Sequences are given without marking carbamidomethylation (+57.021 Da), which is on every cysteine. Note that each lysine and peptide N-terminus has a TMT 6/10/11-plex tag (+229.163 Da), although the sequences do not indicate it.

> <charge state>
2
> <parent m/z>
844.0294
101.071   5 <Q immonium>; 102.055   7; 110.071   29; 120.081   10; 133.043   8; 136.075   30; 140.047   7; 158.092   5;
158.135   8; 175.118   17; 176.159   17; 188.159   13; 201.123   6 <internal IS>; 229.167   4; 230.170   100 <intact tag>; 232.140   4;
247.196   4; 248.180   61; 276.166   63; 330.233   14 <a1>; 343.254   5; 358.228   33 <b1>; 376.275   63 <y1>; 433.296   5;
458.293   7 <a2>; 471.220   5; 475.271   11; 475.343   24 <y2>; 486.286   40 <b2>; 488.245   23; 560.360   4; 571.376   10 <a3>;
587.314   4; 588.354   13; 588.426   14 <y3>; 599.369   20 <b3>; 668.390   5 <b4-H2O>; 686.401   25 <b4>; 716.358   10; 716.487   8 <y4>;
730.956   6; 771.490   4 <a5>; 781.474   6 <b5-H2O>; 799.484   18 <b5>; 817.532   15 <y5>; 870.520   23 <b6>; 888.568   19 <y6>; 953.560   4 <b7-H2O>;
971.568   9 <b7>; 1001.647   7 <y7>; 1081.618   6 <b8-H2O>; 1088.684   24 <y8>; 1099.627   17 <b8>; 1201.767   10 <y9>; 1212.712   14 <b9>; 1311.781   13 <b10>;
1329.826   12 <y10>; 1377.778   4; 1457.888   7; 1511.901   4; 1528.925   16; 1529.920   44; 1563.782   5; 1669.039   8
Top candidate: QQISLATQLVK (0.99)
Modifications: only the fixed ones
Theoretical neutral mass: 1686.0446 Da
Intensity explained: 55%
Backbone bonds with an ion: 10 of 10
Observed mass: 1686.044 Da
Residues the ladder does not order: none

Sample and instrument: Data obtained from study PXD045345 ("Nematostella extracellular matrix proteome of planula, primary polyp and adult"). Source organism: Nematostella vectensis. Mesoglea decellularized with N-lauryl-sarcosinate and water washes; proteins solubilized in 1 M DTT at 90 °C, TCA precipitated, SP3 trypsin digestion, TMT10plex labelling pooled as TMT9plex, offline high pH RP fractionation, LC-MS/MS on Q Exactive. Sample conditions: material: decellularized mesoglea (extracellular matrix). Enzymatic digestion was performed using trypsin. Measurements were performed with Q Exactive as the instrument.